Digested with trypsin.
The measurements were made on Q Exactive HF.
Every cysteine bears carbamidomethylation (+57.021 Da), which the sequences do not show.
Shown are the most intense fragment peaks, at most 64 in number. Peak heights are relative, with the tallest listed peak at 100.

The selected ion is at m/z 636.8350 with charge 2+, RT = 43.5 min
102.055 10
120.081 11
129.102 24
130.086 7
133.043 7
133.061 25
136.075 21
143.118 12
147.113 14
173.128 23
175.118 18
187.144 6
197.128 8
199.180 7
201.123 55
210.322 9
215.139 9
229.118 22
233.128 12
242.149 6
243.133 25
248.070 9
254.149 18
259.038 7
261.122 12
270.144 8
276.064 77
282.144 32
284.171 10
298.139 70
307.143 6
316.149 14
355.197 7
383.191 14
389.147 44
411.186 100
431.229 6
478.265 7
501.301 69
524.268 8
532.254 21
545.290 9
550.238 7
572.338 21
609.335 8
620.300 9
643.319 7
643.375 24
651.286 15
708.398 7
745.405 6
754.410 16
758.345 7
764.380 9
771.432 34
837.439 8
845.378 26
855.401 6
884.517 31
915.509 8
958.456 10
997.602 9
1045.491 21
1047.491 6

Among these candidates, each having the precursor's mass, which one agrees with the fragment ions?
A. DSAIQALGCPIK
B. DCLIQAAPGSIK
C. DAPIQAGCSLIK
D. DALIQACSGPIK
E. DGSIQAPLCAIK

B
Matched b and y ions per candidate: 1 for A, 9 for B, 1 for C, 2 for D and 1 for E.

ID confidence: high, 99%
Annotated peaks: 276.064 b2+; 501.301 y5+; 389.147 b3+; 771.432 y8+; 884.517 y9+; 643.375 y7+; 129.102 y1-H2O+; 572.338 y6+; 754.410 y8-NH3+; 147.113 y1+; 997.602 y10+; 248.070 a2+; 355.197 internal-PGSI; 133.043 Imm-C(cam); 130.086 y1-NH3+